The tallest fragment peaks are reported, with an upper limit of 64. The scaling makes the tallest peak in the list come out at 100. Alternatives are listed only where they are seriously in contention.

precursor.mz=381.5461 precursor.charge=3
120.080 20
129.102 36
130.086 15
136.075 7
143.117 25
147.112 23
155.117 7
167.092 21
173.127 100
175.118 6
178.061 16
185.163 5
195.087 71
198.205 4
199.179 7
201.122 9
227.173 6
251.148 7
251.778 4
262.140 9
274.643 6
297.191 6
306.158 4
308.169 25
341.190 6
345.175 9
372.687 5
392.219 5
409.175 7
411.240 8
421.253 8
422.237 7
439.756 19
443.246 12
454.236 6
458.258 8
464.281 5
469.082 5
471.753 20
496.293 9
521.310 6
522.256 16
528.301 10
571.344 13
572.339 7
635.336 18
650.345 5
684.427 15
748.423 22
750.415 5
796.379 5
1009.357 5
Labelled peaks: y1-H2O (129.102) | y1-NH3 (130.086) | y1 (147.112) | a2 (173.127) | b2 (201.122) | y2 (262.140) | int(LGH) (308.169) | y3-CH4SO (345.175) | y3 (409.175) | int(LGHL) (421.253) | y8-CH4SO^2 (439.756) | y7^2 (443.246) | y4-CH4SO (458.258) | y8^2 (471.753) | y4 (522.256) | y9^2 (528.301) | y5-CH4SO (571.344) | y5 (635.336) | y6-CH4SO (684.427) | y6 (748.423)
Putative peptide: SLGHLLLM(ox)DK - confident, 99%
Calculated monoisotopic mass: 1141.6165 Da
Mass error: -0.1 ppm
Intensity explained: 56%
Cleavages seen: 9 of 9
From protein: Tetratricopeptide repeat-containing protein trd-1 (trd-1, P41842)
Protein positions: 456-465
Species: Caenorhabditis elegans
Neutral mass: 1141.616 Da

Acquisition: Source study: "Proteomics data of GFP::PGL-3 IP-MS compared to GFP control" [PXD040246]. Source organism: Caenorhabditis elegans. Sample details: material: embryos; treatment: heat stress (26 °C); extract: GFP-Trap immunoprecipitation. Peptides were produced with trypsin as the protease. Acquired on Orbitrap Exploris 480 with HCD.